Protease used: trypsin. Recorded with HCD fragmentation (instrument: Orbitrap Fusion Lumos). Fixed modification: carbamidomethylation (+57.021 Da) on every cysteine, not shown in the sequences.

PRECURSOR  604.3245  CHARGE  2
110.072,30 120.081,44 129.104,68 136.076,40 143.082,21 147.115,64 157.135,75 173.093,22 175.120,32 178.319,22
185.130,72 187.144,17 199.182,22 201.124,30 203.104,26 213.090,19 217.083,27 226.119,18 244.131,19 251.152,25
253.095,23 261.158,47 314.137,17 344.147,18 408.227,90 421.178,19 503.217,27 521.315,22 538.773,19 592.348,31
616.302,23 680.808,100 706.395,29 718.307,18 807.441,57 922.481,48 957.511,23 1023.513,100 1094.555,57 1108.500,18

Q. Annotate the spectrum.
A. {"147.115": "y1", "261.158": "y2", "408.227": "y3", "521.315": "y4", "592.348": "y5", "706.395": "y6", "807.441": "y7", "922.481": "y8", "1023.513": "y9", "1094.555": "y10", "185.130": "b2", "616.302": "b6", "129.104": "y1-H2O", "244.131": "y2-NH3", "538.773": "y10-H2O^2", "157.135": "a2", "173.093": "internal AT", "217.083": "internal TD", "120.081": "imm. F"}

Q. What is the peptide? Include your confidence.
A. IATDTNAIFNK
Conf.: confident, 99%

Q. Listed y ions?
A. y1, y2, y3, y4, y5, y6, y7, y8, y9 and y10.

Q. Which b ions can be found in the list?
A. b2 and b6.

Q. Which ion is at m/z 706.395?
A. m/z 706.395 is due to y6, that is, the last 6 residues (NAIFNK), charge 1+.

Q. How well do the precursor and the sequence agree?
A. We calculate m/z 604.3195, so the error is +8.3 ppm.